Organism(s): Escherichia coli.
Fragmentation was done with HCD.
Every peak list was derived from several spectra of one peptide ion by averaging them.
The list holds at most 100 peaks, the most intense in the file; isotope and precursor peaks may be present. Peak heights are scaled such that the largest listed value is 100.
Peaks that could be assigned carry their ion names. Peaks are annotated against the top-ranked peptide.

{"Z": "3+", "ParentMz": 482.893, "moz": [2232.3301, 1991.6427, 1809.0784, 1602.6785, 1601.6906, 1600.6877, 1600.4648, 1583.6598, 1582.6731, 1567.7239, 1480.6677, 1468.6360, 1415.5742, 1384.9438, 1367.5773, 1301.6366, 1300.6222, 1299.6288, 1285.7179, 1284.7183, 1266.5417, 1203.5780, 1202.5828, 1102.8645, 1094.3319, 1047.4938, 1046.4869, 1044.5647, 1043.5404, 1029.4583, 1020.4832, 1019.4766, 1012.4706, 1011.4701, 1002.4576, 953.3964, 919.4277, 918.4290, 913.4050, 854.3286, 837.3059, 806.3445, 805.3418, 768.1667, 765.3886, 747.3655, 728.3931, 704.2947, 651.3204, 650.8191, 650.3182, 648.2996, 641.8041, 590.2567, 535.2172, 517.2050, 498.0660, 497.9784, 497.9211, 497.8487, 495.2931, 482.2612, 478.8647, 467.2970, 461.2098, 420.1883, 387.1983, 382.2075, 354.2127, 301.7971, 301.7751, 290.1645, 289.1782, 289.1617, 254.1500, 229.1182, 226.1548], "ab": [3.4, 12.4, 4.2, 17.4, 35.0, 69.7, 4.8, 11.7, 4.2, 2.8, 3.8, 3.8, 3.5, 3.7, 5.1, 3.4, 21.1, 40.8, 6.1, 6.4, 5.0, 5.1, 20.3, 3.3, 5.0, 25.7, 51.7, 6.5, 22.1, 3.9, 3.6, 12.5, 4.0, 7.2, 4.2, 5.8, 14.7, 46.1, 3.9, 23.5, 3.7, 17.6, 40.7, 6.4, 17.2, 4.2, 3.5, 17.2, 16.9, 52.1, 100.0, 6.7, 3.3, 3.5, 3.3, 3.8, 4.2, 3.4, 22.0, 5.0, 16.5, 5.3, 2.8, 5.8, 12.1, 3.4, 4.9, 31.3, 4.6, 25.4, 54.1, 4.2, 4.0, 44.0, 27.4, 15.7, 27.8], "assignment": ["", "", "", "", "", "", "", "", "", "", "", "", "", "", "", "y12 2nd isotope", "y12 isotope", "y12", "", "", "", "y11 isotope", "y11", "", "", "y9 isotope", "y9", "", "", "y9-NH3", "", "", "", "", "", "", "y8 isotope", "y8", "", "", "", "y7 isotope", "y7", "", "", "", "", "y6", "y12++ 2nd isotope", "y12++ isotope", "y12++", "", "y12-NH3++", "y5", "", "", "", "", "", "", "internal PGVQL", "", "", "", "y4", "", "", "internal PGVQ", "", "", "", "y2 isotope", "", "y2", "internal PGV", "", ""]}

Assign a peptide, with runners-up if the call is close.
M[Oxidation]PGVQLTNEGDNR
Confidence in the match: 0.99

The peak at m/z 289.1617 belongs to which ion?
The peak at m/z 289.1617 belongs to y2, i.e. the last 2 residues (NR), charge 1+.